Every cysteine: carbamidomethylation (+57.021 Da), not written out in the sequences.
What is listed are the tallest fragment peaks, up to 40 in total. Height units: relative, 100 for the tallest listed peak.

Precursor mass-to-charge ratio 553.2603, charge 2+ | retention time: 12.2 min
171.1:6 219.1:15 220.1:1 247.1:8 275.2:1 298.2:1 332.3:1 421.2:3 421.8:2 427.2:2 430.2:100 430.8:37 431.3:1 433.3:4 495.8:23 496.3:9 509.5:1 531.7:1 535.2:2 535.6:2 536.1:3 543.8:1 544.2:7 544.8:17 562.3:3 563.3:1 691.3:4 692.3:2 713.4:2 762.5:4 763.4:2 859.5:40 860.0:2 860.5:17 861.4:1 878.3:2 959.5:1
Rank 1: DMPAEETGKK (confident)
Modifications: none; Calculated monoisotopic mass: 1104.5121 Da; Precursor error: -5.5 ppm; Intensity explained: 63%; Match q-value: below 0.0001; Protein's organism: Prymnesium parvum; Neutral mass: 1104.506 Da; Residues whose order the peaks leave open: T7-G8
Peak annotations:
- 219.1: a2
- 247.1: b2
- 275.2: y2
- 421.2: y8-18^2
- 430.2: y8^2
- 433.3: y4
- 495.8: y9^2
- 562.3: y5
- 563.3: y5 M+1
- 691.3: y6
- 692.3: y6 M+1
- 762.5: y7
- 763.4: y7 M+1
- 859.5: y8

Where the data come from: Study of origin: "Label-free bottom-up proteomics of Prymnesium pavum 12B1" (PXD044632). Species: Prymnesium parvum. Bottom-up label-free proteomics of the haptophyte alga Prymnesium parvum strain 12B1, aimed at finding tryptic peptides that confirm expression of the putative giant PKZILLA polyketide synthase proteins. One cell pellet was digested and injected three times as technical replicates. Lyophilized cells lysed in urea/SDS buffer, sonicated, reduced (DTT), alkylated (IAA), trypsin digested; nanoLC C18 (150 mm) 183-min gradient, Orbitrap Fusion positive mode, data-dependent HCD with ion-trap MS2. Conditions of this sample: strain: 12B1; material: lyophilized cell pellet; extract: tryptic peptides (urea/SDS lysate). The protein sample was treated with trypsin for digestion. The instrument was Orbitrap Fusion, and the fragmentation method was CID. Low-resolution MS/MS; allow 0.5 m/z on fragment masses.